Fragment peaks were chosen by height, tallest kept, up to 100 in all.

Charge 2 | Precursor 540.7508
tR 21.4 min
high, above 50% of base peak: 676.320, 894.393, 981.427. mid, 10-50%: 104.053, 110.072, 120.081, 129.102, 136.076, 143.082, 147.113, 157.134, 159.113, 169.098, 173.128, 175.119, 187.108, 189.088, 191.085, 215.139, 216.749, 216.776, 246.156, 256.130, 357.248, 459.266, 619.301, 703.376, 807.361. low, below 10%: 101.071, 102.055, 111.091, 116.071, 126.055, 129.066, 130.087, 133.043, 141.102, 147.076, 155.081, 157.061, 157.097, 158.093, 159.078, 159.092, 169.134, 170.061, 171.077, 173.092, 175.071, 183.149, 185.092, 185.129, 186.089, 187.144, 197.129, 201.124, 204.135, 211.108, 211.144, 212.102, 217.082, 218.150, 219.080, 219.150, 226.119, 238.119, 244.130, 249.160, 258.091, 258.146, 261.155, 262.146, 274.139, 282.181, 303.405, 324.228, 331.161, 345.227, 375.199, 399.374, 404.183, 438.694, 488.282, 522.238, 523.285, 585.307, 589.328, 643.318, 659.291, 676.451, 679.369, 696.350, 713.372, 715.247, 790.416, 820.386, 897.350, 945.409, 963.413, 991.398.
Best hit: VSSMGC[Carbamidomethyl]NVAR
Posterior probability: 99%
Mods: carbamidomethylation on C6 | Chemical formula: C41H73N15O15S2 | Monoisotopic mass: 1079.4852 Da | Precursor error: +1.7 ppm | Explained intensity: 51% | Cleavages seen: 9 of 9 | Source protein: Chymotrypsin-like elastase family member 1 (Cela1, Q91X79) | Residues: 235-244 | Species: Mus musculus | Neutral mass: 1079.487 Da | Peptide ends: one end was not made by the enzyme
Assignments:
175.119 y1 +R
246.156 y2 +A
345.227 y3 +V
459.266 y4 +N
619.301 y5 +C[Carbamidomethyl]
676.320 y6 +G
807.361 y7 +M
404.183 y7^2
894.393 y8 +S
981.427 y9 +S
187.108 b2 +VS
274.139 b3 +S
158.093 y1-17
659.291 y6-17
438.694 y8-18^2
963.413 y9-18
169.098 b2-18
256.130 b3-18
159.113 a2
147.076 internal SS-28
157.061 internal SS-18
175.071 internal SS
191.085 internal SM-28
219.080 internal SM
104.053 immonium M
133.043 immonium C(cam)

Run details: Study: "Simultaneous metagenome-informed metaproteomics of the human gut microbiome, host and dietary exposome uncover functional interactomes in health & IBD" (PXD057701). The study covers Homo sapiens and Mus musculus. Proteolytic enzyme: trypsin. Note that fragmentation was by HCD.